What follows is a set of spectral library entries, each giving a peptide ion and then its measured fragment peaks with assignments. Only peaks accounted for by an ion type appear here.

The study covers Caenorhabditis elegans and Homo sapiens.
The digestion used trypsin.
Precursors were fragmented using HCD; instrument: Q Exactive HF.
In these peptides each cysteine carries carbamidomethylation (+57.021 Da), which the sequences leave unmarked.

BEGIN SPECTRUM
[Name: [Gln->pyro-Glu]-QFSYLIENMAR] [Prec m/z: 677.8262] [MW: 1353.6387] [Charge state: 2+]
#m/e RA label
120.080 12 F immonium
136.075 100 Y immonium
175.118 12 y(1)
231.110 6 a(2)
246.155 6 y(2)
481.210 16 a(4)
509.201 10 b(4)
620.277 29 y(5)
733.363 37 y(6)
846.448 22 y(7)
END SPECTRUM
Probability: 99%

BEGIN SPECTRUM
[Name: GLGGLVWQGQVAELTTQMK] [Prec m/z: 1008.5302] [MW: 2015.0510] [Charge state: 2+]
#m/e RA label
143.117 22 a(2)
147.112 20 y(1)
159.092 30 W immonium
171.112 19 b(2)
228.132 45 b(3)
257.160 20 a(4)
278.153 21 y(2)
285.155 63 b(4)
315.143 16 internal-WQ
327.202 13 internal-GGLV
370.244 100 a(5)
388.199 12 y(3)-H2O
398.236 54 b(5)
469.312 73 a(6)
479.298 20 b(6)-H2O
497.310 30 b(6)
507.260 40 y(4)
608.303 53 y(5)
655.386 12 a(7)
683.389 18 b(7)
721.385 41 y(6)
811.452 13 b(8)
850.434 33 y(7)
921.466 62 y(8)
1020.538 26 y(9)
1188.590 13 y(11)-NH3
1205.616 97 y(11)
1316.652 41 y(12)-NH3
1333.675 34 y(12)
1502.714 13 y(13)-NH3
1519.742 61 y(13)
1618.822 23 y(14)
END SPECTRUM
Probability: 99%

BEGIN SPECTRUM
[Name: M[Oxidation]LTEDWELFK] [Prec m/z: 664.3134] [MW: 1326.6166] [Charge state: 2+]
#m/e RA label
101.107 9 K immonium
102.055 31 E immonium
120.081 88 F immonium
129.102 68 y(1)-H2O
130.086 33 y(1)-NH3
147.113 60 y(1)
159.091 59 W immonium
197.128 34 b(2)-CH4SO
233.131 100 a(2)
261.126 41 b(2)
294.183 15 y(2)
407.264 25 y(3)
431.157 12 internal-EDW
536.307 16 y(4)
722.389 11 y(5)
837.414 12 y(6)
1067.506 18 y(8)
END SPECTRUM
Probability: 99%

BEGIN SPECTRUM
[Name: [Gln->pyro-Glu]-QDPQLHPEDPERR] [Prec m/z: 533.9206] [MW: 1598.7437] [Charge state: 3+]
#m/e RA label
158.092 9 y(1)-NH3
175.118 100 y(1)
199.071 17 a(2)
279.162 35 y(4)²⁺
324.118 9 b(3)
331.220 9 y(2)
341.144 13 internal-DPQ
342.131 13 internal-PED
449.721 12 y(7)²⁺
452.178 23 b(4)
476.260 9 internal-PQLH
479.188 13 internal-HPED
518.252 9 y(8)²⁺
557.314 29 y(4)
674.322 8 a(6)
702.330 20 b(6)
898.434 9 y(7)
1043.442 10 b(9)
END SPECTRUM
Probability: 99%

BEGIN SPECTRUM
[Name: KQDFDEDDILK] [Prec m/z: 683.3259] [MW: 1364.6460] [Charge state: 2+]
#m/e RA label
101.071 10 Q immonium
101.107 9 a(1)
102.055 11 E immonium
120.080 15 F immonium
129.102 100 y(1)-H2O
130.086 33 y(1)-NH3
147.112 45 y(1)
239.149 8 b(2)-H2O
240.134 10 b(2)-NH3
257.160 7 b(2)
260.197 21 y(2)
372.186 6 b(3)
373.280 9 y(3)
488.304 8 y(4)
732.375 5 y(6)
847.400 5 y(7)
993.378 17 b(8)
1106.469 5 b(9)
1109.500 12 y(9)
1220.540 13 y(10)-NH3
1237.563 5 y(10)
END SPECTRUM
Probability: 99%